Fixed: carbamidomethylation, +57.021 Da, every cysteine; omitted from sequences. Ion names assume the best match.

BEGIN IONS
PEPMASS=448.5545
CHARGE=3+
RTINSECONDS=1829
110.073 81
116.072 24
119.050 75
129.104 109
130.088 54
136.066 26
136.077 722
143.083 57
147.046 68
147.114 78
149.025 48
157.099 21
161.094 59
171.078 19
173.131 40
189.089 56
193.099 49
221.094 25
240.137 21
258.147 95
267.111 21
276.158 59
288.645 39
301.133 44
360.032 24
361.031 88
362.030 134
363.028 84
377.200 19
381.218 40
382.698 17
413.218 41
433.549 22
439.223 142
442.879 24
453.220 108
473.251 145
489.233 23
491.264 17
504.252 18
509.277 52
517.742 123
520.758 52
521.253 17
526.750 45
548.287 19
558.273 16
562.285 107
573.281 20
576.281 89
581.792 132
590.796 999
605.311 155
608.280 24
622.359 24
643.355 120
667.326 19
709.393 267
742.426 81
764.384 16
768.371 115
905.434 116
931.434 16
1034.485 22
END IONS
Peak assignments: 147.114: y1; 276.158: y2; 413.218: y3; 576.281: y4; 288.645: y4^2+; 562.285: y8^2+; 590.796: y9^2+; 221.094: b2; 768.371: b6; 931.434: b7; 129.104: y1-18; 130.088: y1-17; 258.147: y2-18; 558.273: y4-18; 581.792: y9-18^2+; 193.099: a2; 442.879: p-17^3+; 267.111: HE internal; 301.133: YH internal; 548.287: YRLD internal; 110.073: imm. H; 136.077: imm. Y
Leading candidate: YGYRLDYHEK
Chance of being right: 0.99
Mods: none | Chemical formula: C62H86N16O18 | Calculated monoisotopic mass: 1342.6306 Da | Error: +8.2 ppm | Backbone bonds with an ion: 6 of 9 | Protein's organism: Homo sapiens | Stretches of unproven order: Y3-D6

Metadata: The sample was obtained from Homo sapiens. The digest was prepared with trypsin. Ions fragmented via HCD.